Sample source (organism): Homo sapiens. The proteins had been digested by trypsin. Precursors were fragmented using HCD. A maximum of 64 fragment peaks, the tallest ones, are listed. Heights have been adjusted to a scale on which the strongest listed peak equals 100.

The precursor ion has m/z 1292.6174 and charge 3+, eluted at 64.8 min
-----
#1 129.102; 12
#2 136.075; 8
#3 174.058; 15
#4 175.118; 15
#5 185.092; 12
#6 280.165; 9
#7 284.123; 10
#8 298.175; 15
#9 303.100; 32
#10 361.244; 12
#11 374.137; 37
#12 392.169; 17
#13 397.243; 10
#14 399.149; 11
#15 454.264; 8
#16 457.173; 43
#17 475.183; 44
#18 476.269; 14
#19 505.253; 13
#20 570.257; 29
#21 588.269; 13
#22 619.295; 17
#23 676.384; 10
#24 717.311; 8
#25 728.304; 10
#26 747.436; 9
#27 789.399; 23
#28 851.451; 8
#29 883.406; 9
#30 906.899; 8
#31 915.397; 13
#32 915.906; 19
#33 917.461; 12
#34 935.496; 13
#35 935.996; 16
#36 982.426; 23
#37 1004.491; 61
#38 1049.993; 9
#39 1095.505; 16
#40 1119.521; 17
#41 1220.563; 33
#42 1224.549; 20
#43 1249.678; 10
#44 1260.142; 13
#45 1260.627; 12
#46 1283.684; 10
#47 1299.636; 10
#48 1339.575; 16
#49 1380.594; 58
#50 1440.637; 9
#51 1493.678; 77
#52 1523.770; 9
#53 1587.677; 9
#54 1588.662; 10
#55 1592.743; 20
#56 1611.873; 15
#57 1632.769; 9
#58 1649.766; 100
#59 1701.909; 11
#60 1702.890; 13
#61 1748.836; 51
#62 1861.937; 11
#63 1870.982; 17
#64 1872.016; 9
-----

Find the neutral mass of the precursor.
The m/z less the proton mass (1.00728), all multiplied by 3, is 3874.830 Da.

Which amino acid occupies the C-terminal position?
Arginine, i.e. R.

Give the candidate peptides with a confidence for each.
[Carbamyl]-M[Oxidation]EATLEQHLEDTMKNPSIVGVLC[Carbamidomethyl]TDSQGLNLGC[Carbamidomethyl]R
Estimated confidence: probable, 90%
Competing matches: [Carbamyl]-MEATLEQHLEDTM[Oxidation]KNPSIVGVLC[Carbamidomethyl]TDSQGLNLGC[Carbamidomethyl]R (unlikely, 5%)
These differ only in where the modification sits.

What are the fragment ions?
175.118 [y1]; 185.092 [int(PS)]; 280.165 [int(PSI-H2O)]; 298.175 [int(PSI)]; 392.169 [y3]; 397.243 [int(PSIV)]; 454.264 [int(PSIVG)]; 505.253 [y4]; 619.295 [y5]; 789.399 [y7]; 906.899 [b15-H2O++]; 915.906 [b15++]; 917.461 [y8]; 1004.491 [y9]; 1119.521 [y10]; 1220.563 [y11]; 1260.627 [y23++]; 1380.594 [y12]; 1493.678 [y13]; 1588.662 [b13]; 1592.743 [y14]; 1649.766 [y15]; 1748.836 [y16]

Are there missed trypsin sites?
Number missed: 1, directly after K14.

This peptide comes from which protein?
Ragulator complex protein LAMTOR5 (LAMTOR5, O43504), residues 1 to 34.

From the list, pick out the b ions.
b13 and b15.